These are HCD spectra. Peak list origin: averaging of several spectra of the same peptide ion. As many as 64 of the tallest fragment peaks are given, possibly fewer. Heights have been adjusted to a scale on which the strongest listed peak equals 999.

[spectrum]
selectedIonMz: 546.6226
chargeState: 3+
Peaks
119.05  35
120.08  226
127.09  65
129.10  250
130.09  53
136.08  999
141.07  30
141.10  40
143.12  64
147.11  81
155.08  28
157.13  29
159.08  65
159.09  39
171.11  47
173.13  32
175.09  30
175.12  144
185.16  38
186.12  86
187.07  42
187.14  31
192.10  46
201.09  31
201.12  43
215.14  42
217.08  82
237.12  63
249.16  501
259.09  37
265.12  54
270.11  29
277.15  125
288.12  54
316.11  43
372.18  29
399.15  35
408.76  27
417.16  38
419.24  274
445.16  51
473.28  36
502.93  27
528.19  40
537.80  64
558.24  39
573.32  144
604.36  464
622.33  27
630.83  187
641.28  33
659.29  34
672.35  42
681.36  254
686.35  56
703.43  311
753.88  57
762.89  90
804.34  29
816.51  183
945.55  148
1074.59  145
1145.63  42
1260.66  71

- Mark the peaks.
  imm(F)	120.08
imm(Y)	136.08
int(N(deam)A-CO)	159.08
y(1)	175.12
int(GK)	186.12
int(N(deam)A)	187.07
int(AE)	201.09
int(TN(deam))	217.08
int(YT-CO)	237.12
a(2)	249.16
int(EE)	259.09
int(YT)	265.12
int(TN(deam)A-H2O)	270.11
b(2)	277.15
int(TN(deam)A)	288.12
int(N(deam)AE)	316.11
int(EEL)	372.18
y(7)²⁺	408.76
int(TN(deam)AE)	417.16
y(3)	419.24
int(N(deam)AEE)	445.16
y(8)²⁺	473.28
y(9)²⁺	537.80
y(10)²⁺	573.32
y(5)	604.36
y(11)²⁺	630.83
y(12)-H2O²⁺	672.35
y(12)²⁺	681.36
y(6)	703.43
y(13)-H2O²⁺	753.88
y(13)²⁺	762.89
b(7)-H2O	804.34
y(7)	816.51
y(8)	945.55
y(9)	1074.59
y(10)	1145.63
y(11)	1260.66

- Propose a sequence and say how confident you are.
  #1 IYTN(deam)AEELVGKPFR (prob. 0.99)

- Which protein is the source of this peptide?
  Outer membrane lipoprotein RcsF (rcsF, P69411), residues 51 to 64.

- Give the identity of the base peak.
  Ion imm(Y) is the peak at m/z 136.08: the immonium ion of tyrosine.